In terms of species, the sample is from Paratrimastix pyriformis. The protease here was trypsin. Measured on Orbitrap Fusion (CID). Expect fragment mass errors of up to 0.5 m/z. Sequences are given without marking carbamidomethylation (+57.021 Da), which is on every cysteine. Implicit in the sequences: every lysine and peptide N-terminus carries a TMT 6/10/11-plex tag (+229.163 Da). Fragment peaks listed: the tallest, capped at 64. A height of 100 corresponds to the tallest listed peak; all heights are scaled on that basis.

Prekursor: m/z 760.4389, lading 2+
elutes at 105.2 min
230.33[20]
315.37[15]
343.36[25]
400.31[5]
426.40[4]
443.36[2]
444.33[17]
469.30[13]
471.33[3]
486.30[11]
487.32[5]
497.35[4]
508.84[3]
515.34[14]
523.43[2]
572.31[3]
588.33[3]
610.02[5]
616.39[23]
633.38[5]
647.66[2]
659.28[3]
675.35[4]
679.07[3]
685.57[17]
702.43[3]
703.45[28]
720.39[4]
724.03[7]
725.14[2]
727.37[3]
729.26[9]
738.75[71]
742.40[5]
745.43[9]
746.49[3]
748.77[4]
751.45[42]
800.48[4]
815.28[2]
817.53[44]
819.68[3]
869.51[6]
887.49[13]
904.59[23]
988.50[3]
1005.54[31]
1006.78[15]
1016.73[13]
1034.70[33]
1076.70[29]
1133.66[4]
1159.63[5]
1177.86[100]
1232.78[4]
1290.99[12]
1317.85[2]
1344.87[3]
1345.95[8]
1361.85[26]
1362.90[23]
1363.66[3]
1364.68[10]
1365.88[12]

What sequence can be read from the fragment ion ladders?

A neutral mass of 1518.863 Da follows from the precursor at m/z 760.4389 with charge 2+.

From a start of water plus a proton (19.018), the y ions read from the C-terminal end:
y? 486.30: +467.28 = an unassigned stretch
y? 633.38: +147.08 = F
y? 720.39: +87.01 = S
y? 817.53: +97.14 = P
y? 904.59: +87.06 = S
y? 1005.54: +100.95 = T
y? 1076.70: +71.16 = A
y? 1177.86: +101.16 = T
From the final y ion to the full peptide (MH+): 342.01 = L/I with the terminal +229.16

b fragments, read from the N-terminus, starting with one proton (1.007):
b1 343.36: +342.35 = L/I with the terminal +229.16
b2 444.33: +100.97 = T
b3 515.34: +71.01 = A
b4 616.39: +101.05 = T
b5 703.45: +87.06 = S
b7 887.49: +184.04 = possibly A + L/I, or P + S
b8 1034.70: +147.21 = F
b10 1232.78: +198.08 = possibly P + T, or V + V
Remainder from the last b ion to MH+ minus water: 269.08 = possibly L/I + R

Sequence with mass gaps: LTATSPSF<gap 198.08><gap 269.08>. Leu and Ile weigh the same, so both are written L.

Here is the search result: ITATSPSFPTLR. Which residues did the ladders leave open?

198.08: PT, 198.100 by calculation
269.08: LR, 269.185 by calculation
The peptide's calculated mass is 1518.861 Da.

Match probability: 99%
What each peak is: 315.37 [a1]; 343.36 [b1]; 426.40 [b2-H2O]; 444.33 [b2]; 469.30 [y4-NH3]; 486.30 [y4]; 497.35 [b3-H2O]; 515.34 [b3]; 588.33 [a4]; 616.39 [b4]; 633.38 [y5]; 685.57 [b5-H2O]; 702.43 [y6-H2O]; 703.45 [b5]; 720.39 [y6]; 751.45 [precursor-H2O++]; 817.53 [y7]; 869.51 [b7-H2O]; 887.49 [b7]; 904.59 [y8]; 988.50 [y9-NH3]; 1005.54 [y9]; 1016.73 [b8-H2O]; 1034.70 [b8]; 1076.70 [y10]; 1159.63 [y11-H2O]; 1177.86 [y11]; 1232.78 [b10]; 1317.85 [a11]